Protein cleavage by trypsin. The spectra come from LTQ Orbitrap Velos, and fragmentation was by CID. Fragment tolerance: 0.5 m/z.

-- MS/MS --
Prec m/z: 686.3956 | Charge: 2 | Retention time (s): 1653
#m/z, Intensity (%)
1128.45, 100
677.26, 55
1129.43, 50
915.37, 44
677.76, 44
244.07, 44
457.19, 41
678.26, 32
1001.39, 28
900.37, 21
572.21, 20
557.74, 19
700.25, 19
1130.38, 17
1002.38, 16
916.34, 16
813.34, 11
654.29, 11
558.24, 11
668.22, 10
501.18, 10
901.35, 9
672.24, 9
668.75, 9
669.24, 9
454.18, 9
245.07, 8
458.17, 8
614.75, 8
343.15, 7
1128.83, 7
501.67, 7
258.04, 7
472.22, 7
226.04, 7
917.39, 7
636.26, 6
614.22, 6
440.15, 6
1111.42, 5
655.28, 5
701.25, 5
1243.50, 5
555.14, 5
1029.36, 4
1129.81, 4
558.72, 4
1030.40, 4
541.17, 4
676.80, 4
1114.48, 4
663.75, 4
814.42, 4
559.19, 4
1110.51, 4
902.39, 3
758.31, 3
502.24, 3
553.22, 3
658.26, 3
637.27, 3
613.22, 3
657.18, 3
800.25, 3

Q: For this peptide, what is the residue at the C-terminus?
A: Lysine, symbol K.

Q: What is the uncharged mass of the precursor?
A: M = (m/z − 1.00728) × 2 = 1370.777 Da.

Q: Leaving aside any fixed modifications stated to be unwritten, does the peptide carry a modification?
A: None to report.

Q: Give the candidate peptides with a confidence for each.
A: SGLLTSLKDNVPK
Assignment confidence: 0.99

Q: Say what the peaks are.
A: 226.04 [y2-H2O], 244.07 [y2], 258.04 [b3], 440.15 [y4-NH3], 454.18 [b5-H2O], 457.19 [y4], 458.17 [y4 isotope], 472.22 [b5], 501.18 [y9++], 541.17 [b6-H2O], 555.14 [y5-NH3], 557.74 [y10++], 559.19 [b6], 572.21 [y5], 614.22 [y11++], 654.29 [b7-H2O], 655.28 [b7-H2O isotope], 672.24 [b7], 677.26 [p-H2O++], 700.25 [y6], 701.25 [y6 isotope], 800.25 [b8], 813.34 [y7], 814.42 [y7 isotope], 900.37 [y8], 901.35 [y8 isotope], 915.37 [b9], 916.34 [b9 isotope], 1001.39 [y9], 1002.38 [y9 isotope], 1029.36 [b10], 1110.51 [b11-H2O], 1111.42 [b11-NH3], 1114.48 [y10], 1128.45 [b11]

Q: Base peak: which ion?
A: You are looking at b11 at m/z 1128.45, which corresponds to the first 11 residues (SGLLTSLKDNV), charge 1+.

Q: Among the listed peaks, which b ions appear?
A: b3, b5, b6, b7, b8, b9, b10 and b11.

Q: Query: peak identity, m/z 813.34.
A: The peak at m/z 813.34 is the ion y7, which here means the last 7 residues (LKDNVPK), charge 1+.

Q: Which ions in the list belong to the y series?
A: y2, y4, y5, y6, y7, y8, y9, y10 and y11.